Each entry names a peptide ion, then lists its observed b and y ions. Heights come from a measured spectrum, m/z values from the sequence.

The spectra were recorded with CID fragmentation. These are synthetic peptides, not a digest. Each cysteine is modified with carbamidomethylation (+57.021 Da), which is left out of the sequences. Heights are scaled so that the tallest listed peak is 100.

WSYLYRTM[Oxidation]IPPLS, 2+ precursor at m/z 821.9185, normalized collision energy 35
- (274.119,1) <b2>
- (316.187,3) <y3>
- (413.239,61) <y4>
- (437.182,1) <b3>
- (526.324,2) <y5>
- (547.289,1) <y9(2+)>
- (550.266,1) <b4>
- (559.260,1) <b8(2+)>
- (615.802,1) <b9(2+)>
- (664.329,6) <b10(2+)>
- (673.359,1) <y6>
- (685.363,2) <y11(2+)>
- (712.855,7) <b11(2+)>
- (713.329,7) <b5>
- (728.879,1) <y12(2+)>
- (769.397,100) <b12(2+)>
- (774.407,3) <y7>
- (869.430,5) <b6>
- (930.508,7) <y8>
- (970.478,1) <b7>
- (1093.571,8) <y9>
- (1117.514,3) <b8>
- (1206.655,3) <y10>
- (1230.598,78) <b9>
- (1327.650,1) <b10>
- (1369.718,1) <y11>
- (1456.750,1) <y12>

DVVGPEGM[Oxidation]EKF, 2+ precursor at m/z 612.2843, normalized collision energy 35
- (215.103,17) <b2>
- (294.181,3) <y2>
- (314.144,15) <y5(2+)>
- (314.171,15) <b3>
- (371.193,8) <b4>
- (378.665,1) <y6(2+)>
- (423.224,4) <y3>
- (427.192,8) <y7(2+)>
- (455.702,8) <y8(2+)>
- (468.245,1) <b5>
- (505.237,100) <y9(2+)>
- (529.745,13) <b10(2+)>
- (554.771,1) <y10(2+)>
- (570.259,1) <y4>
- (597.288,4) <b6>
- (627.281,6) <y5>
- (654.309,1) <b7>
- (756.323,1) <y6>
- (801.345,2) <b8>
- (853.376,23) <y7>
- (910.398,67) <y8>
- (930.387,9) <b9>
- (1009.466,10) <y9>
- (1058.482,5) <b10>

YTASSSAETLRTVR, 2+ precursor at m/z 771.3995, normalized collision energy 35
- (265.118,12) <b2>
- (274.187,12) <y2>
- (336.155,3) <b3>
- (375.235,35) <y3>
- (423.187,6) <b4>
- (437.759,2) <y7(2+)>
- (473.277,10) <y8(2+)>
- (510.219,7) <b5>
- (516.793,19) <y9(2+)>
- (531.336,10) <y4>
- (560.309,24) <y10(2+)>
- (584.286,10) <b11(2+)>
- (597.251,6) <b6>
- (603.826,20) <y11(2+)>
- (634.810,4) <b12(2+)>
- (639.344,46) <y12(2+)>
- (644.420,13) <y5>
- (668.289,13) <b7>
- (684.344,11) <b13(2+)>
- (689.868,41) <y13(2+)>
- (745.468,87) <y6>
- (797.331,8) <b8>
- (874.510,12) <y7>
- (898.379,3) <b9>
- (945.548,12) <y8>
- (1011.463,2) <b10>
- (1032.580,14) <y9>
- (1119.612,11) <y10>
- (1167.564,32) <b11>
- (1206.644,8) <y11>
- (1268.612,22) <b12>
- (1277.681,8) <y12>
- (1367.680,100) <b13>
- (1378.729,1) <y13>

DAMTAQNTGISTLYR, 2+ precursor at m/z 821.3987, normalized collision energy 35
- (318.112,3) <b3>
- (338.182,18) <y2>
- (405.229,1) <y7(2+)>
- (419.159,10) <b4>
- (451.266,13) <y3>
- (490.197,12) <b5>
- (552.314,23) <y4>
- (576.804,2) <y10(2+)>
- (612.323,2) <y11(2+)>
- (618.255,12) <b6>
- (639.346,100) <y5>
- (662.846,21) <y12(2+)>
- (728.367,30) <y13(2+)>
- (732.298,12) <b7>
- (752.430,14) <y6>
- (763.885,3) <y14(2+)>
- (809.452,44) <y7>
- (833.346,10) <b8>
- (890.367,6) <b9>
- (910.499,30) <y8>
- (1003.451,45) <b10>
- (1024.542,55) <y9>
- (1090.483,11) <b11>
- (1152.601,59) <y10>
- (1191.531,5) <b12>
- (1223.638,31) <y11>
- (1304.615,12) <b13>
- (1324.686,17) <y12>
- (1455.726,1) <y13>
- (1467.678,11) <b14>

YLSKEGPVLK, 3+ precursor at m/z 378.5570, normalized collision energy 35
- (130.602,3) <y2(2+)>
- (147.113,8) <y1>
- (228.663,9) <y4(2+)>
- (246.644,1) <b4(2+)>
- (257.173,3) <y5(2+)>
- (260.197,9) <y2>
- (277.155,78) <b2>
- (311.166,2) <b5(2+)>
- (339.676,3) <b6(2+)>
- (359.265,5) <y3>
- (364.187,6) <b3>
- (385.742,8) <y7(2+)>
- (388.203,1) <b7(2+)>
- (456.318,8) <y4>
- (485.800,100) <y9(2+)>
- (492.282,1) <b4>
- (494.279,2) <b9(2+)>
- (513.340,12) <y5>
- (621.324,1) <b5>
- (642.382,26) <y6>
- (678.346,1) <b6>
- (770.477,1) <y7>
- (857.509,1) <y8>
- (874.467,2) <b8>
- (970.593,1) <y9>
- (987.551,1) <b9>

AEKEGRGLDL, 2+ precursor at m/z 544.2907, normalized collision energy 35
- (201.087,6) <b2>
- (247.129,4) <y2>
- (258.127,1) <b5(2+)>
- (287.171,1) <y5(2+)>
- (329.182,4) <b3>
- (336.177,1) <b6(2+)>
- (360.213,1) <y3>
- (364.688,1) <b7(2+)>
- (380.203,1) <y7(2+)>
- (417.234,1) <y4>
- (421.230,11) <b8(2+)>
- (444.251,71) <y8(2+)>
- (458.225,15) <b4>
- (478.743,100) <b9(2+)>
- (508.772,7) <y9(2+)>
- (515.246,1) <b5>
- (573.336,1) <y5>
- (630.357,27) <y6>
- (671.347,4) <b6>
- (728.369,1) <b7>
- (759.400,36) <y7>
- (841.453,6) <b8>
- (887.495,12) <y8>
- (956.480,2) <b9>
- (1016.537,1) <y9>

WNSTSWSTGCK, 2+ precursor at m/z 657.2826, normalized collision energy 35
- (276.626,1) <y5(2+)>
- (301.130,29) <b2>
- (307.143,5) <y2>
- (364.165,19) <y3>
- (369.666,3) <y6(2+)>
- (388.162,8) <b3>
- (413.182,10) <y7(2+)>
- (465.213,27) <y4>
- (489.209,10) <b4>
- (507.221,5) <y9(2+)>
- (552.245,49) <y5>
- (564.243,5) <y10(2+)>
- (576.241,4) <b5>
- (738.324,28) <y6>
- (762.321,8) <b6>
- (825.356,32) <y7>
- (849.353,4) <b7>
- (926.404,31) <y8>
- (950.400,2) <b8>
- (1007.422,3) <b9>
- (1013.436,100) <y9>
- (1127.479,7) <y10>
- (1167.452,15) <b10>

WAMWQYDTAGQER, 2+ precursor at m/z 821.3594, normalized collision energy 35
- (258.124,12) <b2>
- (304.162,6) <y2>
- (331.167,1) <y6(2+)>
- (389.164,19) <b3>
- (432.220,5) <y3>
- (470.212,1) <y8(2+)>
- (489.242,40) <y4>
- (534.241,2) <y9(2+)>
- (560.279,20) <y5>
- (575.244,13) <b4>
- (627.281,10) <y10(2+)>
- (661.326,33) <y6>
- (692.801,31) <y11(2+)>
- (703.302,20) <b5>
- (728.320,4) <y12(2+)>
- (776.353,55) <y7>
- (866.365,13) <b6>
- (939.417,100) <y8>
- (981.392,15) <b7>
- (1067.475,78) <y9>
- (1082.440,6) <b8>
- (1153.477,12) <b9>
- (1210.499,3) <b10>
- (1253.555,54) <y10>
- (1338.557,5) <b11>
- (1384.595,19) <y11>
- (1455.632,3) <y12>
- (1467.600,4) <b12>

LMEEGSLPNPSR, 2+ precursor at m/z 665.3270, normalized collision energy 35
- (245.132,3) <b2>
- (262.151,1) <y2>
- (342.195,1) <y6(2+)>
- (359.204,15) <y3>
- (374.174,4) <b3>
- (414.222,1) <y8(2+)>
- (473.247,3) <y4>
- (478.743,1) <y9(2+)>
- (503.217,6) <b4>
- (543.265,9) <y10(2+)>
- (560.238,2) <b5>
- (570.299,100) <y5>
- (608.785,3) <y11(2+)>
- (647.271,11) <b6>
- (683.383,16) <y6>
- (760.355,32) <b7>
- (770.416,9) <y7>
- (827.437,20) <y8>
- (857.407,1) <b8>
- (956.480,13) <y9>
- (971.450,9) <b9>
- (1068.503,1) <b10>
- (1085.522,13) <y10>
- (1155.535,1) <b11>
- (1216.563,1) <y11>

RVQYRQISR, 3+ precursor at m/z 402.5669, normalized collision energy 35
- (128.592,1) <b2(2+)>
- (175.119,16) <y1>
- (188.121,1) <y3(2+)>
- (192.621,1) <b3(2+)>
- (252.150,1) <y4(2+)>
- (256.177,4) <b2>
- (262.151,10) <y2>
- (274.153,1) <b4(2+)>
- (330.201,2) <y5(2+)>
- (352.204,17) <b5(2+)>
- (375.235,14) <y3>
- (384.235,100) <b3>
- (411.733,2) <y6(2+)>
- (416.233,6) <b6(2+)>
- (472.775,10) <b7(2+)>
- (475.762,11) <y7(2+)>
- (503.294,18) <y4>
- (516.291,24) <b8(2+)>
- (525.296,24) <y8(2+)>
- (547.299,7) <b4>
- (659.395,1) <y5>
- (703.400,1) <b5>
- (822.458,1) <y6>
- (944.542,1) <b7>
- (950.517,1) <y7>
- (1049.585,1) <y8>

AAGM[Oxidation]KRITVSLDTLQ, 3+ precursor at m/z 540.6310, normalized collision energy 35
- (200.103,1) <b3>
- (238.120,1) <b5(2+)>
- (260.160,13) <y2>
- (316.171,1) <b6(2+)>
- (347.138,1) <b4>
- (361.208,4) <y3>
- (372.713,1) <b7(2+)>
- (423.237,1) <b8(2+)>
- (472.771,5) <b9(2+)>
- (476.235,12) <y4>
- (516.287,4) <b10(2+)>
- (572.829,7) <b11(2+)>
- (573.330,6) <y10(2+)>
- (589.319,1) <y5>
- (630.342,23) <b12(2+)>
- (631.334,13) <b6>
- (637.377,3) <y11(2+)>
- (676.351,3) <y6>
- (680.866,100) <b13(2+)>
- (744.419,2) <b7>
- (775.420,1) <y7>
- (845.466,1) <b8>
- (876.467,1) <y8>
- (944.535,4) <b9>
- (1031.567,1) <b10>
- (1144.651,1) <b11>
- (1145.652,1) <y10>
- (1273.747,1) <y11>